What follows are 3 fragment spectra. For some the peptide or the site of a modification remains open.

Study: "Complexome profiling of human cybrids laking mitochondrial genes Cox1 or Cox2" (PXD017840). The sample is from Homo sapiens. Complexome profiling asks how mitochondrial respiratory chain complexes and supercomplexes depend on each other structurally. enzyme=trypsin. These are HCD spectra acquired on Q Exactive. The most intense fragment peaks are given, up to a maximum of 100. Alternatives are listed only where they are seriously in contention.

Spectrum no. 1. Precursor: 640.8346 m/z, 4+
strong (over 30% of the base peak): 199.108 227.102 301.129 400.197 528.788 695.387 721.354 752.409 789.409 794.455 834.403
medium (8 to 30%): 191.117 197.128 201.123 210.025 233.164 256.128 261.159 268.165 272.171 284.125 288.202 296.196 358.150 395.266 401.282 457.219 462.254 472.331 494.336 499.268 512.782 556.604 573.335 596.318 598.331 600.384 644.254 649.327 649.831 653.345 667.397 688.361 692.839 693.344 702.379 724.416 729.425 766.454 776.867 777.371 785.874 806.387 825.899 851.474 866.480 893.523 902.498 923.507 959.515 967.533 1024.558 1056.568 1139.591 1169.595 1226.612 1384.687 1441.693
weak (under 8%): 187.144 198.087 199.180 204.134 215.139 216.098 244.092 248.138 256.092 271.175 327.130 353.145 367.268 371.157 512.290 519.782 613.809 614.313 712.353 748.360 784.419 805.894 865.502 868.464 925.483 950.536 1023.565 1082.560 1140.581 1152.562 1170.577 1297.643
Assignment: YHVPVVVVPEGSASDTH[Carbamidomethyl]EQAILR
Probability: 90%
Chemical formula: C113H178N32O36
Intensity explained: 59%
Fragment assignments: 288.202: y2; 401.282: y3; 600.384: y5; 729.425: y6; 923.507: y7; 462.254: y7^2+; 1024.558: y8; 512.782: y8^2+; 1226.612: y10; 613.809: y10^2+; 1297.643: y11; 649.327: y11^2+; 1384.687: y12; 692.839: y12^2+; 1441.693: y13; 721.354: y13^2+; 785.874: y14^2+; 834.403: y15^2+; 556.604: y15^3+; 301.129: b2; 400.197: b3; 596.318: b5; 695.387: b6; 794.455: b7; 893.523: b8; 271.175: y2-NH3; 712.353: y13-H2O^2+; 776.867: y14-H2O^2+; 667.397: a6; 197.128: VP internal; 198.087: GSA-H2O internal; 199.108: PE-CO internal; 216.098: GSA internal; 227.102: PE internal; 284.125: PEG internal; 296.196: VPV internal; 371.157: PEGS internal; 395.266: VPVV internal; 494.336: PVVVV internal; 614.313: y10^2+ M+1; 649.831: y11^2+ M+1; 693.344: y12^2+ M+1; 777.371: y14-H2O^2+ M+1

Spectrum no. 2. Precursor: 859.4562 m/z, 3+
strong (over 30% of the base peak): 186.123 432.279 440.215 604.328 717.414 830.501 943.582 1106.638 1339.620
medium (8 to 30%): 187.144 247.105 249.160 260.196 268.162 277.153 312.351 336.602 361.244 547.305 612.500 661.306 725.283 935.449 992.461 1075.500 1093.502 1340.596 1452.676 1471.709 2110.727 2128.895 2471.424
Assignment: [Carbamidomethyl]-KIEFDSASGTYTLYLIIGDATLK
Probability: 65%
Alternatives: K[Carbamidomethyl]IEFDSASGTYTLYLIIGDATLK, probability 20%
Fragment assignments, taking the likeliest candidate: 260.196: y2; 361.244: y3; 432.279: y4; 547.305: y5; 604.328: y6; 717.414: y7; 830.501: y8; 943.582: y9; 1106.638: y10; 186.123: b1; 935.449: b8; 992.461: b9; 1093.502: b10; 1075.500: b10-H2O; 1339.620: b12-H2O; 1340.596: b12-NH3; 1452.676: b13-H2O; 249.160: LY-CO internal; 277.153: LY internal

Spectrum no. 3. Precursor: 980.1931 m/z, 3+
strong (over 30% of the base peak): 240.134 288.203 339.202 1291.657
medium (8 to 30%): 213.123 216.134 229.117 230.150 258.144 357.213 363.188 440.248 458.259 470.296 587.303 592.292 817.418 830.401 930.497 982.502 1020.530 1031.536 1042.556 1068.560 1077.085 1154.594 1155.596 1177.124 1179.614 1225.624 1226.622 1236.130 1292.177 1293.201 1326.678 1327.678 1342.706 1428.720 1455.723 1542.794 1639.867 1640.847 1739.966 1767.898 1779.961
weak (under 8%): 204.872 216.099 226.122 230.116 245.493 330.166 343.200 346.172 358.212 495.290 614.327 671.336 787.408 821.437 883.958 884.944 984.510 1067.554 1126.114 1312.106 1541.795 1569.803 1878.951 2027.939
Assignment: LSKEETVLATVQALQ[Deamidated]TASHLSQQADLR
Probability: 75%
Alternatives: LSKEETVLATVQALQTASHLSQQADLR at M+1, probability 15%; LSKEETVLATVQ[Deamidated]ALQTASHLSQQADLR, probability 5%
Fragment assignments, taking the likeliest candidate: 288.203: y2; 817.418: y7; 930.497: y8; 1067.554: y9; 1154.594: y10; 1225.624: y11; 1326.678: y12; 1455.723: y13; 1639.867: y15; 1767.898: y16; 984.510: y18^2+; 1126.114: y21^2+; 458.259: b4; 587.303: b5; 787.408: b7; 440.248: b4-H2O; 671.336: b6-NH3; 330.166: ETV internal; 1226.622: y11 M+1; 1327.678: y12 M+1